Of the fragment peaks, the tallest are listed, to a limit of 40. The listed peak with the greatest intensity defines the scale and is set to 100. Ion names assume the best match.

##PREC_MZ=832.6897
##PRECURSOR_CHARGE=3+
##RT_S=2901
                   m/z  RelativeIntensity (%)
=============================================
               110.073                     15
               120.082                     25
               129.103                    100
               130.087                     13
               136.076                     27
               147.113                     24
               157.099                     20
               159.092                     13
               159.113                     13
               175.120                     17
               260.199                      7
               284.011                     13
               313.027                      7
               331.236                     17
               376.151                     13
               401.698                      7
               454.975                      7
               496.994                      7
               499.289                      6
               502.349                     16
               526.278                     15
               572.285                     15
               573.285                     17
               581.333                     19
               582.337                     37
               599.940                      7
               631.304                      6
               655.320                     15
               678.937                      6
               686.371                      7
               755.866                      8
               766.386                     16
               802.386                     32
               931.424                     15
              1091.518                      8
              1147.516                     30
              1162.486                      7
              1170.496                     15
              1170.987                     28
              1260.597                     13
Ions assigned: 147.11: y1 +K, 526.28: y4 +NQH, 655.32: y5 +E, 802.39: y6 +F, 401.70: y6^2, 931.42: y7 +E, 1147.52: y9 +SE, 1260.60: y10 +L, 755.87: y12^2 +HL, 129.10: y1-H2O, 130.09: y1-NH3, 110.07: Imm-H, 120.08: Imm-F, 136.08: Imm-Y
Plausible peptides:
- VC[Carbamidomethyl]SVGC[Carbamidomethyl]C[Carbamidomethyl]YHLLSEEFENQHK - 0.90
Molecular formula: C105H158N30O35S3
Mass error: -7.8 ppm
Share of listed intensity explained: 50%
Measured neutral mass: 2495.047 Da
Residues the ladder does not order: V1-Y8, H9-L10, S12-E13, N17-H19

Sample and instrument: The analysed material came from Homo sapiens. The data were collected using HCD fragmentation.